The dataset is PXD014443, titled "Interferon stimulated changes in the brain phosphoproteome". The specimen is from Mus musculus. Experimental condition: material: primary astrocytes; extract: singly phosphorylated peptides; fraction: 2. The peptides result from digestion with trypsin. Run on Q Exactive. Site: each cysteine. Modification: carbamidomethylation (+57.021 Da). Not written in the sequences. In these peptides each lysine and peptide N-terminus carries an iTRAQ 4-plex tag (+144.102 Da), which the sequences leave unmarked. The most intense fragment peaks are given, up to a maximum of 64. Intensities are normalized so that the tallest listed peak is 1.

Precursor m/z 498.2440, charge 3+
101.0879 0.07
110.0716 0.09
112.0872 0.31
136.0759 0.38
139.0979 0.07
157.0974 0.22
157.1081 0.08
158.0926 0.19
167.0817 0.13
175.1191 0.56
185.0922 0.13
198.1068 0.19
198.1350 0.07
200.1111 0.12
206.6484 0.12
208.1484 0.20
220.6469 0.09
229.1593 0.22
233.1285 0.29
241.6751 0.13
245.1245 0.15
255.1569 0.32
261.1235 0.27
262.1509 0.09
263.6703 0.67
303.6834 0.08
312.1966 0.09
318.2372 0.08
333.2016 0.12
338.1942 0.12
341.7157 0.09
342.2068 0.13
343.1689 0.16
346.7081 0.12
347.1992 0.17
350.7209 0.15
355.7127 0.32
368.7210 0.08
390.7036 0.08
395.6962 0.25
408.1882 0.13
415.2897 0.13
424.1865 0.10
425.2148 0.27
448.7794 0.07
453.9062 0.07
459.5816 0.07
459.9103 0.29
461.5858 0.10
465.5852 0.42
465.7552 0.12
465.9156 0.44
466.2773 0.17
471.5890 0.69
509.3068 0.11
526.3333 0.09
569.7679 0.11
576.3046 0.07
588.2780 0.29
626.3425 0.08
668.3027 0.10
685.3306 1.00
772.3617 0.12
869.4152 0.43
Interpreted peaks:
y(1): 175.1191
y(2): 262.1509
y(3): 425.2148
y(4): 588.2780
y(5): 685.3306
y(5)^2: 343.1689
y(6): 772.3617
y(7): 869.4152
b(2)^2: 229.1593
y(1)-H2O: 157.1081
y(1)-NH3: 158.0926
y(2)-NH3: 245.1245
y(3)-NH3: 408.1882
y(5)-NH3: 668.3027
b(2)-NH3^2: 220.6469
b(3)-H3PO4: 526.3333
b(3)-H3PO4^2: 263.6703
b(4)-H3PO4^2: 312.1966
b(5)-H3PO4^2: 355.7127
b(5)-H2O^2: 395.6962
prec-H3PO4^3: 465.5852
internal-PS-CO: 157.0974
internal-PS-H2O: 167.0817
internal-PS: 185.0922
internal-PY-CO: 233.1285
internal-PY: 261.1235
internal-PYY: 424.1865
imm. R-NH3: 112.0872
imm. Y: 136.0759
prec-H3PO4^3 M+1: 465.9156
Rank 1: RRS[Phospho]PSPYYSR 99%
PTMs: phosphorylation on S3
Calculated mass: 1491.7106 Da
Intensity explained: 63%
Bonds covered: 8 of 9
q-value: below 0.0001
Measured neutral mass: 1491.710 Da
Order taken from the database: R1-R2